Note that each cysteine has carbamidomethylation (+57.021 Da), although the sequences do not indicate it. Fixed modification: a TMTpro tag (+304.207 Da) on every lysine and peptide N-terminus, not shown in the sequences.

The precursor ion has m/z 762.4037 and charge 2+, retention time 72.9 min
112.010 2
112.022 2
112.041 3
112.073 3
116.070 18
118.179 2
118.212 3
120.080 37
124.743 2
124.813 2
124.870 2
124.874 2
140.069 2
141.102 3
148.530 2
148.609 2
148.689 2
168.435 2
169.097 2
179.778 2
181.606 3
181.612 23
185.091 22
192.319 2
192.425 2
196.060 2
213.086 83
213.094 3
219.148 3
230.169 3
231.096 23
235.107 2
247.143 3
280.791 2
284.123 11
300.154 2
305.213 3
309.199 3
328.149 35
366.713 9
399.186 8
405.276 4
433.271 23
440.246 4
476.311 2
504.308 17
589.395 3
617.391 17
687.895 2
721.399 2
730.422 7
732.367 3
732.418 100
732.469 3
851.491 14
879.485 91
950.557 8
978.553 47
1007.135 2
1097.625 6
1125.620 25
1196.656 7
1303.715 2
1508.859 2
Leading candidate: QALDFVFAPDP
Est. probability: 99%
Chemical formula: C66[13C]7H107N13[15N]2O20
Calculated mass: 1522.7992 Da
Precursor error: -4.2 ppm
Matched intensity: 81%
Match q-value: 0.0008
Protein's organism: Homo sapiens
Measured neutral mass: 1522.793 Da
Residues the ladder does not order: none
Peak annotations: 116.070 is y1 | 120.080 is imm(F) | 141.102 is int AP-CO | 169.097 is int AP | 213.086 is y2-H2O | 219.148 is int FV-CO | 231.096 is y2 | 247.143 is int FV | 284.123 is int APD | 300.154 is int ALD | 305.213 is cleaved tag | 328.149 is y3 | 399.186 is y4 | 405.276 is a1 | 433.271 is b1 | 476.311 is a2 | 504.308 is b2 | 589.395 is a3 | 617.391 is b3 | 732.418 is b4 | 851.491 is a5 | 879.485 is b5 | 950.557 is a6 | 978.553 is b6 | 1097.625 is a7 | 1125.620 is b7 | 1196.656 is b8

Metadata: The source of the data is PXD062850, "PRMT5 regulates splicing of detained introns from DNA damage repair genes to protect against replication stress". The sample comes from Homo sapiens. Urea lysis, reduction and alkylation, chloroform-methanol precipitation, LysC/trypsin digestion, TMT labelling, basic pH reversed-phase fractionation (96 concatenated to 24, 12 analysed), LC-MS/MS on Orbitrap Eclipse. Sample details: material: Merkel cell carcinoma cells. The sample was digested using trypsin. Precursors were fragmented using HCD; instrument: Orbitrap Eclipse.